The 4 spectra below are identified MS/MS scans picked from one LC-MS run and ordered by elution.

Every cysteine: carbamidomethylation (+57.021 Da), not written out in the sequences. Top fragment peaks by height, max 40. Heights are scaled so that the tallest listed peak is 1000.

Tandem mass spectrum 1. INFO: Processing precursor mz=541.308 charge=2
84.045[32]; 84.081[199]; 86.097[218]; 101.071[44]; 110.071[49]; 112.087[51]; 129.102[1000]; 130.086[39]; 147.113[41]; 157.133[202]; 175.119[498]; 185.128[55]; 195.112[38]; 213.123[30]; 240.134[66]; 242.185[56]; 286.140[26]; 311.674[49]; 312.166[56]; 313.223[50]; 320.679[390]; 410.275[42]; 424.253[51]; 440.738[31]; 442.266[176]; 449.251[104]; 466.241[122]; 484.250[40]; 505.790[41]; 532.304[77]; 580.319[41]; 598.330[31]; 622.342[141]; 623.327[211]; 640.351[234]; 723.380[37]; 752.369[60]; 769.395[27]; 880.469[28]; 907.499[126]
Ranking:
  ALKEPPRDR (99%)
Mods: none; Calculated mass: 1080.6040 Da; Matched intensity: 70%; Backbone bonds with an ion: 5 of 8; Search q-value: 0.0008; Species: Homo sapiens; Order taken from the database: P5-D8
Peak annotations: 84.045: E-H2O immonium; 84.081: K-NH3 immonium; 86.097: L/I immonium; 112.087: R-NH3 immonium; 157.133: a2; 175.119: y1; 185.128: b2; 195.112: PP internal; 213.123: b4-NH3²⁺; 242.185: LK internal; 311.674: y5-H2O²⁺; 312.166: y5-NH3²⁺; 313.223: b3; 320.679: y5²⁺; 424.253: b4-H2O; 440.738: y7-NH3²⁺; 442.266: b4; 449.251: y7²⁺; 466.241: PPRD internal; 505.790: y8²⁺; 532.304: precursor-H2O²⁺; 622.342: y5-H2O; 623.327: y5-NH3; 640.351: y5; 752.369: y6-NH3; 769.395: y6; 880.469: y7-NH3; 907.499: b8

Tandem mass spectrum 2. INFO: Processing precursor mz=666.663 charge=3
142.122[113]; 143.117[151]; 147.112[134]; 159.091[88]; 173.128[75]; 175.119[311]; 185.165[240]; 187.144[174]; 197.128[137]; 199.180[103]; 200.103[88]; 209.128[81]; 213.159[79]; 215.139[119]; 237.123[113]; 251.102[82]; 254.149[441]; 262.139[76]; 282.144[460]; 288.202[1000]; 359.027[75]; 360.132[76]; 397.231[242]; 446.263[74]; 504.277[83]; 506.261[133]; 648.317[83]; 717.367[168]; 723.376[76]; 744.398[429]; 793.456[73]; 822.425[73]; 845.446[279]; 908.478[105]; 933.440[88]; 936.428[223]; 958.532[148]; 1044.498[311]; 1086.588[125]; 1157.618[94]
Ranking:
  LTDFGFCAQITPEQSKR (90%)
Mods: only the fixed ones; Calculated mass: 1996.9677 Da; Matched intensity: 27%; Backbone bonds with an ion: 7 of 16; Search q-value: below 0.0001; Order taken from the database: L1-T2, D3-C7, P12-K16
Peak annotations: 175.119: y1; 187.144: a2; 197.128: b2-H2O; 215.139: b2; 360.132: CAQ internal; 744.398: y6; 845.446: y7; 958.532: y8; 1086.588: y9; 1157.618: y10

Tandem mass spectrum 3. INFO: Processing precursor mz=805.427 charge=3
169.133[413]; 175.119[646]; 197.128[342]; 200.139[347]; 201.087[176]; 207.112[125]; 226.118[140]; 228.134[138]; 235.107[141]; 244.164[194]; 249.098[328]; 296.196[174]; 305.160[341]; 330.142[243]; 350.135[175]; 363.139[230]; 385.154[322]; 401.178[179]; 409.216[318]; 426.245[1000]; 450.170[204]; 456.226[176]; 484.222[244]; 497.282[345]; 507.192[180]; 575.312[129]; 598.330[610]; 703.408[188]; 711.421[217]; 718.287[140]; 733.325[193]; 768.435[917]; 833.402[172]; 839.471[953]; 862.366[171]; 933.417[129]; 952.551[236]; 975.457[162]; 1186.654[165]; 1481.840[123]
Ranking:
  (pyro)-QHNSGPNSKPVVSFIAGLTAPPGR (99%)
Mods: cyclisation to pyroglutamate on the N-terminus; Calculated mass: 2413.2502 Da; Matched intensity: 68%; Backbone bonds with an ion: 15 of 23; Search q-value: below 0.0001; Species: Homo sapiens; Order taken from the database: Q1-H2, P6-N7, S8-K9, P10-V12, S13-F14, P21-G23
Peak annotations: 169.133: PV-CO internal; 175.119: y1; 197.128: PV internal; 207.112: SF-CO internal; 235.107: SF internal; 249.098: b2; 296.196: PVV internal; 363.139: b3; 409.216: y4-NH3; 426.245: y4; 450.170: b4; 497.282: y5; 507.192: b5; 598.330: y6; 711.421: y7; 718.287: b7; 768.435: y8; 839.471: y9; 933.417: b9; 952.551: y10; 1186.654: y12; 1481.840: y15

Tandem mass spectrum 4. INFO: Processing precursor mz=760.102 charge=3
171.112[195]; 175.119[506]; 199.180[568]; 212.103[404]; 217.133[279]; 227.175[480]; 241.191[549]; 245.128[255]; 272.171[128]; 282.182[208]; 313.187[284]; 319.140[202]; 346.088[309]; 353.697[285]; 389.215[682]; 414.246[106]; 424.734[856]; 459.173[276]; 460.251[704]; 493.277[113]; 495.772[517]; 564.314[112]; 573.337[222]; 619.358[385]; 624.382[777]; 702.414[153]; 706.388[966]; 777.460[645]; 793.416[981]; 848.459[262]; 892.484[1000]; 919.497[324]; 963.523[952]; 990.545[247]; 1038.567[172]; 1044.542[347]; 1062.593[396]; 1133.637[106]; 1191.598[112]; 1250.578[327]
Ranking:
  ILPNPLAAAAAAAAVAVSSPFSLR (90%)
Mods: none; Calculated mass: 2277.2845 Da; Matched intensity: 53%; Backbone bonds with an ion: 9 of 23; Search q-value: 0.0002; Species: Homo sapiens; Order taken from the database: P3-A13, P20-L23
Peak annotations: 171.112: AV internal; 175.119: y1; 199.180: a2; 212.103: PN internal; 217.133: PF-CO internal; 227.175: b2; 245.128: PF internal; 282.182: PLA internal; 313.187: AAAV internal; 353.697: y6²⁺; 493.277: PNPLA internal; 564.314: PNPLAA internal; 619.358: y5; 702.414: b7-NH3; 706.388: y6; 793.416: y7; 892.484: y8; 963.523: y9; 1062.593: y10; 1133.637: y11

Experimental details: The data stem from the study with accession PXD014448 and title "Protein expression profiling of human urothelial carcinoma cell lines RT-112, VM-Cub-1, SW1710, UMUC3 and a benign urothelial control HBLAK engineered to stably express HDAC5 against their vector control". Sample organism: Homo sapiens. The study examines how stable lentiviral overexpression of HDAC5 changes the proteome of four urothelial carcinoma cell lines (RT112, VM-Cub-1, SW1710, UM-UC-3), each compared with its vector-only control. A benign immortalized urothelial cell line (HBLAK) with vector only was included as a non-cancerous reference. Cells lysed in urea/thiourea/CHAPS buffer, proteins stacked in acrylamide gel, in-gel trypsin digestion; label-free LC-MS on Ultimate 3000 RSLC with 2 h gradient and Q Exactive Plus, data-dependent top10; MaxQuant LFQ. Sample details: strain: UM-UC-3; material: cultured cells; genotype: empty vector control; health: urothelial carcinoma; medium: DMEM GlutaMAX with 10% fetal calf serum. Proteolysis: trypsin. Tandem mass spectra were obtained by HCD.